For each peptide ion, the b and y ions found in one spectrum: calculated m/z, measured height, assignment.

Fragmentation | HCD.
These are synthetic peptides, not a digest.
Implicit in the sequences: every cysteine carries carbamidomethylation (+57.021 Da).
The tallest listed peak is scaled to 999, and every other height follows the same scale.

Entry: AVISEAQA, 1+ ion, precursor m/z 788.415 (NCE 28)
218.114 160 y2
284.197 150 b3
289.151 180 y3
371.229 80 b4
418.193 120 y4
500.271 500 b5
505.225 370 y5
571.309 859 b6
618.309 240 y6
699.367 999 b7

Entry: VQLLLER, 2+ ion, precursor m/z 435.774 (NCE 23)
175.119 30 y1
228.134 559 b2
304.162 50 y2
341.218 110 b3
386.240 70 y6++
417.246 130 y3
454.302 20 b4
530.330 270 y4
643.414 999 y5
771.472 80 y6

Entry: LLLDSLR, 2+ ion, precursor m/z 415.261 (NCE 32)
175.119 120 y1
227.175 180 b2
288.203 20 y2
375.235 380 y3
490.262 290 y4
603.346 999 y5
716.430 240 y6

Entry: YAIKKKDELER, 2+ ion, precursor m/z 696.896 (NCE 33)
175.119 280 y1
235.108 699 b2
304.162 30 y2
348.192 120 b3
417.246 110 y3
459.256 120 y7++
476.287 30 b4
523.304 639 y8++
546.288 340 y4
579.846 539 y9++
604.382 90 b5
609.840 20 b10++
615.364 290 y10++
661.315 340 y5
732.477 30 b6
789.410 869 y6
847.504 60 b7
917.505 999 y7
976.546 30 b8
1045.600 519 y8
1089.630 10 b9
1158.684 120 y9
1218.673 50 b10
1229.721 10 y10

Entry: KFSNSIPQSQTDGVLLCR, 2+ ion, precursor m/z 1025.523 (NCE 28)
561.318 53 y4
677.362 579 b6
687.346 53 y12++
717.408 263 y6
1148.573 53 y10
1333.638 105 b12
1373.684 999 y12

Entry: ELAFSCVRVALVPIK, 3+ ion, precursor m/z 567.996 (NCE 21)
147.113 22 y1
243.134 111 b2
314.171 22 b3
357.250 33 y3
448.308 67 y8++
497.842 133 y9++
569.402 33 y5
577.858 211 y10++
621.374 999 y11++
640.439 22 y6
694.908 533 y12++
730.426 699 y13++
739.508 22 y7

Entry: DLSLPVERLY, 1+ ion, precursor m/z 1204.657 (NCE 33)
229.118 70 b2
295.165 30 y2
316.150 140 b3
429.234 40 b4
451.266 370 y3
526.287 50 b5
580.309 40 y4
625.356 20 b6
754.398 10 b7
776.430 190 y6
889.514 70 y7
910.499 290 b8
976.546 60 y8
1023.583 90 b9
1089.630 999 y9

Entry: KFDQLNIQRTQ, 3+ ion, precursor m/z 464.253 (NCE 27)
147.076 90 y1
248.124 40 y2
260.132 20 b4++
266.646 30 y4++
276.171 30 b2
316.674 30 b5++
323.188 130 y5++
373.695 50 b6++
380.209 20 y6++
391.198 60 b3
404.225 480 y3
430.237 40 b7++
519.256 460 b4
532.284 999 y4
572.317 50 b9++
622.841 40 b10++
632.340 250 b5
645.368 440 y5
746.383 290 b6
759.411 240 y6
859.467 50 b7

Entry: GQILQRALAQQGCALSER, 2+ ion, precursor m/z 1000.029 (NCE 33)
175.119 999 y1
186.087 629 b2
299.171 450 b3
391.194 210 y3
504.278 120 y4
540.314 90 b5
575.315 150 y5
696.415 190 b6
735.345 110 y6
767.452 100 b7
792.367 300 y7
794.405 110 y14++
880.536 290 b8
907.489 120 y16++
920.425 190 y8
951.573 260 b9
1048.484 280 y9
1079.632 240 b10
1119.521 470 y10
1207.691 160 b11
1232.605 350 y11
1264.712 120 b12
1303.642 629 y12
1424.743 100 b13
1495.780 160 b14
1608.864 120 b15
1824.938 250 b17

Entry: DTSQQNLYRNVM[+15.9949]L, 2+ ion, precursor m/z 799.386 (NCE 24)
132.102 10 y1
217.082 120 b2
279.137 999 y2
378.206 110 y3
432.173 90 b4
492.249 80 y4
553.765 30 b9++
560.231 140 b5
583.803 20 y9++
610.786 190 b10++
647.832 80 y10++
648.350 430 y5
660.321 310 b11++
674.274 60 b6
691.348 120 y11++
733.838 400 b12++
787.358 190 b7
811.413 509 y6
924.497 170 y7
950.421 70 b8
1038.540 240 y8
1106.522 140 b9
1166.599 190 y9
1220.565 80 b10
1319.634 390 b11